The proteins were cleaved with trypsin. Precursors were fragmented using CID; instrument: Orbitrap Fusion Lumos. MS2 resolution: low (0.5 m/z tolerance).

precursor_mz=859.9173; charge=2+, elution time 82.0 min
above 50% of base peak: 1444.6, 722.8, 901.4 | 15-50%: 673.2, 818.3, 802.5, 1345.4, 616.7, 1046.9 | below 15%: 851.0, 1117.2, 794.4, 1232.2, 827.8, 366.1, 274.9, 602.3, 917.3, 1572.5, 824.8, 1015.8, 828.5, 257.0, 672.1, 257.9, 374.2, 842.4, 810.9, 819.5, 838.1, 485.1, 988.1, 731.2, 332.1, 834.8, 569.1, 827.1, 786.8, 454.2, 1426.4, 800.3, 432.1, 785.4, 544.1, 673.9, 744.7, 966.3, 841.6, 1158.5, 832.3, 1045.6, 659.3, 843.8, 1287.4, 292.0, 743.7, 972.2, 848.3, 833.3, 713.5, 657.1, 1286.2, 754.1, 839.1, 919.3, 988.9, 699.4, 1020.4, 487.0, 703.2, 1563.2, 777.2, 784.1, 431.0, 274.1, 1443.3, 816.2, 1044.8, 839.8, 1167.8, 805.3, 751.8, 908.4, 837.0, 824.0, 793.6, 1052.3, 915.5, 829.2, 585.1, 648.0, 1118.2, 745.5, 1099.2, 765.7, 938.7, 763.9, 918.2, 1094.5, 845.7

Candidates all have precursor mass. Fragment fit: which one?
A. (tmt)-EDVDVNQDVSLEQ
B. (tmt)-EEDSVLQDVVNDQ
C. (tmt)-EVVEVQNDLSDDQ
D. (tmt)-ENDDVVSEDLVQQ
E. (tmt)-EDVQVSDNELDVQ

D. The b and y ion matches total 4 for A, 1 for B, 2 for C, 16 for D and 4 for E.

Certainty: 0.99
Fragment assignments:
1444.6  b11
901.4  b6
818.3  y7
802.5  b5
1345.4  b10
851.0  precursor-18^2+
1117.2  b8
1232.2  b9
274.9  y2
602.3  y5
917.3  y8
1572.5  b12
257.0  y2-18
374.2  y3
731.2  y6
800.3  y7-18
785.4  b5-17
487.0  y4
703.2  b4
1118.2  b8 M+1
918.2  y8 M+1